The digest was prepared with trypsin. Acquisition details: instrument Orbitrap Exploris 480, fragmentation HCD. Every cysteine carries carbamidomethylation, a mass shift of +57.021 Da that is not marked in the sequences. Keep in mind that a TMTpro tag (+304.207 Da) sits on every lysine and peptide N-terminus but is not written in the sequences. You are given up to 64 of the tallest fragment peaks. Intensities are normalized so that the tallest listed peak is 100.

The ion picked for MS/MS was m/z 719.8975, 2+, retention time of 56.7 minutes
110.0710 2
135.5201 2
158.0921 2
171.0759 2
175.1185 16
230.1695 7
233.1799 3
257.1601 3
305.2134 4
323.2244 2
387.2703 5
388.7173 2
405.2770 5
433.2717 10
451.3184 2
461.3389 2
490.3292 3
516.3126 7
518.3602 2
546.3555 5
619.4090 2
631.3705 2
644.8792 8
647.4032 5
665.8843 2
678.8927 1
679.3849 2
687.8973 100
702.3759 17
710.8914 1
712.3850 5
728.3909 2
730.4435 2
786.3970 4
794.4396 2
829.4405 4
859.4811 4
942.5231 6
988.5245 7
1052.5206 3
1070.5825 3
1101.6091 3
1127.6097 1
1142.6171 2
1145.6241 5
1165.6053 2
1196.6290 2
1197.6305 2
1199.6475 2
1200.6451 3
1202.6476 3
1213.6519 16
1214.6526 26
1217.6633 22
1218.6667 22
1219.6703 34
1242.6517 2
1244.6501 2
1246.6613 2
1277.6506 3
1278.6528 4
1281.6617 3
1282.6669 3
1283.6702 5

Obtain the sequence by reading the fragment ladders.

From precursor m/z 719.8975 and charge 2+, the neutral mass comes to 1437.780 Da.

The y ions, taken from the C-terminus, build up from water plus a proton (19.018):
y1 175.1185: +156.1007 = R
y3 387.2703: +212.1518 = a gap, perhaps L/I + V
y4 516.3126: +129.0423 = E
Whole peptide (MH+) minus the last y ion: 922.48 = a gap that this step does not resolve

Reading from the N-terminal end, the b series starts at a proton (1.007):
b1 433.2717: +432.2644 = Q with the terminal +304.21
b2 546.3555: +113.0838 = L/I
b3 647.4032: +101.0477 = T
b4 794.4396: +147.0364 = M(+15.99)
b6 1052.5206: +258.0810 = tentatively E + E
b7 1165.6053: +113.0847 = L/I
From the final b ion to the whole peptide (MH+ minus water): 255.17 = a gap, perhaps R + V

Across the two ladders, b 794.4396 to the complement of y 516.3126: 129.04 = E
Across the two ladders, b 1165.6053 to the complement of y 175.1185: 99.07 = V

Peptide matched to the spectrum: QITM[+15.9949]EELVR, computed mass 1437.782 Da. The ladders do not distinguish L from I.

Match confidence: 99%
Annotated peaks:
687.90	prec-CH4SO++
175.12	y1
433.27	b1
516.31	y4
988.52	b6-CH4SO
942.52	y8-CH4SO
387.27	y3
546.36	b2
405.28	a1
647.40	b3
305.21	intact tag
829.44	y7-CH4SO
859.48	b5-CH4SO
1101.61	b7-CH4SO
257.16	y2-NH3
1052.52	b6
1246.66	b8-H2O
619.41	a3
728.39	y6-CH4SO
518.36	a2
158.09	y1-NH3
730.44	b4-CH4SO
794.44	b4
1165.61	b7
710.89	prec-H2O++